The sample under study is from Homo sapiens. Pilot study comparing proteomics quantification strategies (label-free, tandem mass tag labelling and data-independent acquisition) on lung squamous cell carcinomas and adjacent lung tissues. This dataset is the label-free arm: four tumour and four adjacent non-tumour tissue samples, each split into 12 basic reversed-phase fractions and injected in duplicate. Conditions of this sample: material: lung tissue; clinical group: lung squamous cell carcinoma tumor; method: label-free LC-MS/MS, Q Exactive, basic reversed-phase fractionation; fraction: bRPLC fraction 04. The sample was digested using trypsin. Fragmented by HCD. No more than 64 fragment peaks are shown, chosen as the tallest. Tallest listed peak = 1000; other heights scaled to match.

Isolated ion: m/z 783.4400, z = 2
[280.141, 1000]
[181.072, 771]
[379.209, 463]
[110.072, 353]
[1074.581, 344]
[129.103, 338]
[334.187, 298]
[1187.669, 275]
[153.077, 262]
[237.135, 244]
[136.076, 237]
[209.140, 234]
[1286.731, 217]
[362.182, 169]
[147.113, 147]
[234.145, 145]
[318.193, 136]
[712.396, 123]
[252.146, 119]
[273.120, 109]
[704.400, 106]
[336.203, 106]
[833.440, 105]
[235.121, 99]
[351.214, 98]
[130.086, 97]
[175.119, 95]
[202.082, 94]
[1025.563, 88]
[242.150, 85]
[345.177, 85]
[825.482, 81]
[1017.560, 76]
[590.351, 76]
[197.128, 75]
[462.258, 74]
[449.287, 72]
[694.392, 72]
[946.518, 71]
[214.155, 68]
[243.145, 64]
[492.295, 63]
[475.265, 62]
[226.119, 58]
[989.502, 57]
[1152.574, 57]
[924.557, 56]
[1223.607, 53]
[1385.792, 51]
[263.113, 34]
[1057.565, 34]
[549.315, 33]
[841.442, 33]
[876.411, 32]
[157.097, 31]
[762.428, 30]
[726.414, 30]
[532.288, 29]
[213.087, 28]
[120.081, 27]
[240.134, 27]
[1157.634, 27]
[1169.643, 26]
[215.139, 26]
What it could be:
1) [+43.0058]-HVVLGAIENKVESK - almost certain
Modifications: carbamylation on the N-terminus | Chemical formula: C68H116N20O22 | Calculated monoisotopic mass: 1564.8573 Da | Precursor error: +5.2 ppm | Measured neutral mass: 1564.865 Da | Order taken from the database: V11-E12
Annotated peaks:
- H immonium, 110.072
- y1-18, 129.103
- y1-17, 130.086
- y1, 147.113
- a1, 153.077
- b1, 181.072
- y2, 234.145
- internal LGA, 242.150
- internal NK, 243.145
- a2, 252.146
- b2, 280.141
- y3-18, 345.177
- a3, 351.214
- b3, 379.209
- y4, 462.258
- b4, 492.295
- b5, 549.315
- y5, 590.351
- y6, 704.400
- y7, 833.440
- y8, 946.518
- y9, 1017.560
- y10, 1074.581
- y11-18, 1169.643
- y11, 1187.669
- y12, 1286.731
- y13, 1385.792